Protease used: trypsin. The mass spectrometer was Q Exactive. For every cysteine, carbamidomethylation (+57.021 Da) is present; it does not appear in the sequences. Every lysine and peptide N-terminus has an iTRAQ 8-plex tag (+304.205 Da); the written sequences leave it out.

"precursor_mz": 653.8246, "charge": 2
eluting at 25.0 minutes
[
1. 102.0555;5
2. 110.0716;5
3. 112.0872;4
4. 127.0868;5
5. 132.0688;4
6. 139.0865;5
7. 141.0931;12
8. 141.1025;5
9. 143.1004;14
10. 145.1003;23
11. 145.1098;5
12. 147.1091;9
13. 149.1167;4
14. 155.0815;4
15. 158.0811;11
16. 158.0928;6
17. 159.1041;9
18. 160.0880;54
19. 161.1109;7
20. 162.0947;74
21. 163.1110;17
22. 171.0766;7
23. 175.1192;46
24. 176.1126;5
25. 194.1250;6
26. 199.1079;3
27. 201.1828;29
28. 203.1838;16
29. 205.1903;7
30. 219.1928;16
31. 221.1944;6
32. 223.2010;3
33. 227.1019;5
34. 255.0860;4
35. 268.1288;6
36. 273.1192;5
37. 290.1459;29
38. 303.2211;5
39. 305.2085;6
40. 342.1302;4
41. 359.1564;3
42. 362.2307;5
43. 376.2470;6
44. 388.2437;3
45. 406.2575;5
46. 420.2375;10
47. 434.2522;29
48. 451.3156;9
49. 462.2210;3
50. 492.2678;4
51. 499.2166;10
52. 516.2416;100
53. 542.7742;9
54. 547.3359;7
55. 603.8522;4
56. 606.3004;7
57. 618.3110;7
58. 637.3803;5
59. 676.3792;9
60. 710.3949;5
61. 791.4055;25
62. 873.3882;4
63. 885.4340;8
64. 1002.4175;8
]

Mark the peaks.
y1 +R 175.12
y2 +D 290.15
y4 +PE 516.24
y7 +IED 873.39
b1 +E 434.25
b2 +I 547.34
b3 +E 676.38
b4 +D 791.41
y1-NH3 158.09
y2-NH3 273.12
y4-NH3 499.22
a1 406.26
int EDP 342.13
imm E 102.06
imm R-NH3 112.09

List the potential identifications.
EIEDPEDR, 0.99